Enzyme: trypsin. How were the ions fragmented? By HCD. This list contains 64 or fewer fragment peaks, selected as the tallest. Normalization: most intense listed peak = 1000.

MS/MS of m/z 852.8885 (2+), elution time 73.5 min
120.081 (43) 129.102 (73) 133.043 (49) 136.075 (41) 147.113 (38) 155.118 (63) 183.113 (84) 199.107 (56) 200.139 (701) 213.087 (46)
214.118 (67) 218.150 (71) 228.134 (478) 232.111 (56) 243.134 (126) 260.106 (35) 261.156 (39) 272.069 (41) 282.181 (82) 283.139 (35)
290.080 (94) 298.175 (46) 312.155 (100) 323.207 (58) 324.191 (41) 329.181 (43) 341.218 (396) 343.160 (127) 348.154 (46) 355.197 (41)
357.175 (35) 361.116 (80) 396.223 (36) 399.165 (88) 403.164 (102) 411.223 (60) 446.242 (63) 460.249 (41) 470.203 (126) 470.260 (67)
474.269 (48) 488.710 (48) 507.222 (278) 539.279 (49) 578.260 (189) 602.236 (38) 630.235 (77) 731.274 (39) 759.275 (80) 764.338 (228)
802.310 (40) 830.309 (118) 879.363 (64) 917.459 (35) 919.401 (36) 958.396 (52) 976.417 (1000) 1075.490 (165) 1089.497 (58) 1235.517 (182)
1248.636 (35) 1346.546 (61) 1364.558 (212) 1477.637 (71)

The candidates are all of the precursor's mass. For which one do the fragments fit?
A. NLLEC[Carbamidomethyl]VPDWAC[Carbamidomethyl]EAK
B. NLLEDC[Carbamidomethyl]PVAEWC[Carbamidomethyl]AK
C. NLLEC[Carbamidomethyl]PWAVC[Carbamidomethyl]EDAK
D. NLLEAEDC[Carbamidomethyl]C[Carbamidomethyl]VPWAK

Option A: NLLEC[Carbamidomethyl]VPDWAC[Carbamidomethyl]EAK.

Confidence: 0.99
Fragment matches:
y1 147.11
y2 218.15
y4 507.22
y5 578.26
y6 764.34
y7 879.36
y8 976.42
y8(2+) 488.71
y9 1075.49
y10 1235.52
y11 1364.56
y12 1477.64
b2 228.13
b3 341.22
b4 470.26
y1-H2O 129.10
y3-H2O 329.18
y11-H2O 1346.55
b3-H2O 323.21
b3-NH3 324.19
a2 200.14
int(PD) 213.09
int(C[Carbamidomethyl]V-CO) 232.11
int(LE) 243.13
int(C[Carbamidomethyl]V) 260.11
int(EC[Carbamidomethyl]-H2O) 272.07
int(EC[Carbamidomethyl]) 290.08
int(VPD) 312.16
int(AC[Carbamidomethyl]E) 361.12
int(PDW) 399.17
int(LEC[Carbamidomethyl]) 403.16
int(PDWA) 470.20
int(PDWAC[Carbamidomethyl]) 630.24
int(PDWAC[Carbamidomethyl]E) 759.28
immonium C(cam) 133.04